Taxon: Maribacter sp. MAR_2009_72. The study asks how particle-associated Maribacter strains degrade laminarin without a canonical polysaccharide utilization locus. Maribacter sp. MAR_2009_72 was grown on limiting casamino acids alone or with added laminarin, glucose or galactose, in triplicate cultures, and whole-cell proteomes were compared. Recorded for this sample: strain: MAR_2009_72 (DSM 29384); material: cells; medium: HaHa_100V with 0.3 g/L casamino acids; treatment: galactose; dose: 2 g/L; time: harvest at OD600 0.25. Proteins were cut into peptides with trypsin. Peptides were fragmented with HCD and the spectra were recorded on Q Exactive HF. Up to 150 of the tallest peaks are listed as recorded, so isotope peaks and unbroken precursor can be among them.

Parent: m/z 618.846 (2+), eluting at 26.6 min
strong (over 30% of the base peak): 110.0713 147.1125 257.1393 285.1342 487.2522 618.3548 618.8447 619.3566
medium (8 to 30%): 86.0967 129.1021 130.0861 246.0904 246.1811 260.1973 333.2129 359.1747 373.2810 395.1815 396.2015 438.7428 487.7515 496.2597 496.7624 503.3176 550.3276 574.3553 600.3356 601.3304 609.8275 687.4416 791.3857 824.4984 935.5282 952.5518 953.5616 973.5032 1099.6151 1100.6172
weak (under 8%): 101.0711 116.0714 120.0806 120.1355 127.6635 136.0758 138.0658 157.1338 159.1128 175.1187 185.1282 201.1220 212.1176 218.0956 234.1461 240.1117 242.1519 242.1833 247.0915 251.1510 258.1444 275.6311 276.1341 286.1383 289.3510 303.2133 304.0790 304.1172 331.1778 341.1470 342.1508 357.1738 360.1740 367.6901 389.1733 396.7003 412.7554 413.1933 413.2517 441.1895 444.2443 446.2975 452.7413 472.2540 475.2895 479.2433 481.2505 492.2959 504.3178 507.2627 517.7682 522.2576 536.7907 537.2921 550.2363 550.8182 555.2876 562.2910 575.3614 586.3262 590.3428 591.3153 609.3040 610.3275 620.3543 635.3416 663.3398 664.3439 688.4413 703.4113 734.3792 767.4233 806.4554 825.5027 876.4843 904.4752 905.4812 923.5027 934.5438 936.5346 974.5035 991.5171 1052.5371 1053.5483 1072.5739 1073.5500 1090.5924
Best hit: HFQHLAGISVK
Confidence in the match: 0.99
Could also be: -
Modified residues: none
Elemental formula: C57H89N17O14
Explained intensity: 64%
Bonds covered: 10 of 10
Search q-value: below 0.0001
Order not fixed by the main ion series: none
Matched peaks:
immonium L/I 86.0967
immonium Q 101.0711
immonium H 110.0713
immonium F 120.0806
y1-H2O 129.1021
y1-NH3 130.0861
y1 147.1125
LA-CO internal 157.1338
LA internal 185.1282
IS internal 201.1220
LAG internal 242.1519
y2 246.1811
HL internal 251.1510
a2 257.1393
GIS internal 258.1444
FQ internal 276.1341
b2 285.1342
b2 isotope 286.1383
y3 333.2129
b6-NH3++ 359.1747
b6++ 367.6901
b3-H2O 395.1815
b7++ 396.2015
b7++ isotope 396.7003
y8++ 412.7554
b3 413.1933
y4 446.2975
b8++ 452.7413
b9-H2O++ 487.2522
b9-H2O++ isotope 487.7515
b9++ 496.2597
b9++ isotope 496.7624
y5 503.3176
y5 isotope 504.3178
b10-H2O++ 536.7907
b10-H2O++ isotope 537.2921
y6 574.3553
y6 isotope 575.3614
parent++ 618.8447
a5 635.3416
b5 663.3398
b5 isotope 664.3439
y7 687.4416
y7 isotope 688.4413
b6 734.3792
b7 791.3857
y8 824.4984
y8 isotope 825.5027
a8 876.4843
b8 904.4752
b8 isotope 905.4812
y9-H2O 934.5438
y9-NH3 935.5282
y9-NH3 isotope 936.5346
y9 952.5518
y9 isotope 953.5616
b9-H2O 973.5032
b9-H2O isotope 974.5035
b9 991.5171
b10-H2O 1072.5739
b10-NH3 1073.5500
y10 1099.6151
y10 isotope 1100.6172